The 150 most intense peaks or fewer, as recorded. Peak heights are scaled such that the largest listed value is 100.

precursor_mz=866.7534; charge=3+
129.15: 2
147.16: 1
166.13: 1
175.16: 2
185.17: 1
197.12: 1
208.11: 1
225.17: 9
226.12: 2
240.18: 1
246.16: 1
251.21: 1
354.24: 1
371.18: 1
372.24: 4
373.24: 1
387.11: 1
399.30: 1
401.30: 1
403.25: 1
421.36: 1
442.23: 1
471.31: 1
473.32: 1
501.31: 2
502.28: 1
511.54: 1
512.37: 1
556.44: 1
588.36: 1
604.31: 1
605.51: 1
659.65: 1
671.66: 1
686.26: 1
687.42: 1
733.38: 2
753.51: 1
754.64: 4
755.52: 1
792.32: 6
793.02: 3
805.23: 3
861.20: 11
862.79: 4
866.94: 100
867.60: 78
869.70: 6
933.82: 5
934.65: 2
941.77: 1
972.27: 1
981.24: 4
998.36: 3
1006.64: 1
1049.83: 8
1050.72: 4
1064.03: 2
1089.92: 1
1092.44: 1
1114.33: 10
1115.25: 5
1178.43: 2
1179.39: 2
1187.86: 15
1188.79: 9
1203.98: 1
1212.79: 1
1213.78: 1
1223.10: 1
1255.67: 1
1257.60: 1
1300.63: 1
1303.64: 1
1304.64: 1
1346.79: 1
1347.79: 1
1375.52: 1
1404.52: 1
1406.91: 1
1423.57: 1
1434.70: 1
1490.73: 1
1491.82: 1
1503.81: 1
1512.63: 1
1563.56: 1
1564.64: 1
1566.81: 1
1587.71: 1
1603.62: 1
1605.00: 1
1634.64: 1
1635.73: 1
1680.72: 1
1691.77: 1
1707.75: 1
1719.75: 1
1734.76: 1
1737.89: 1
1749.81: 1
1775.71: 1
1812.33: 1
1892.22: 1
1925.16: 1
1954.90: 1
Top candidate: SHFECEKETPQSLAFTRGEVFR (99%)
Mods: none
Chemical formula: C114H172N32O36S
Explained intensity: 29%
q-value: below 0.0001
Source protein: Tight junction protein 2 (Tjp2, Q9Z0U1)
Protein positions: 591-612
Observed mass: 2597.238 Da
Stretches of unproven order: S1-H2, P10-E19, V20-F21
Explained peaks:
- 175.16: y1+
- 421.36: y3+
- 754.64: y13++
- 805.23: y14++
- 869.70: y15++
- 933.82: y16++
- 998.36: y17++
- 1049.83: y18++
- 1114.33: y19++
- 1187.86: y20++
- 792.32: y20+++
- 225.17: b2+
- 372.24: b3+
- 501.31: b4+
- 251.21: b4++
- 604.31: b5+
- 733.38: b6+
- 1212.79: b21++
- 403.25: y3-H2O+
- 1179.39: y20-NH3++
- 354.24: b3-H2O+
- 197.12: a2+
- 473.32: a4+
- 861.20: precursor-H2O+++
- 373.24: b3+ M+1
- 502.28: b4+ M+1

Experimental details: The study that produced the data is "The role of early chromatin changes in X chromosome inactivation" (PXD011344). Organism of origin: Mus musculus. Sample details: strain: TX1072 female embryonic stem cell line or derived clone; material: embryonic stem cell nuclear extract; extract: anti-FLAG immunoprecipitation, on-bead digest. The digesting enzyme was trypsin. MS/MS on Orbitrap Fusion, fragmentation by HCD. Fragment masses are of low resolution, good to about 0.5 m/z.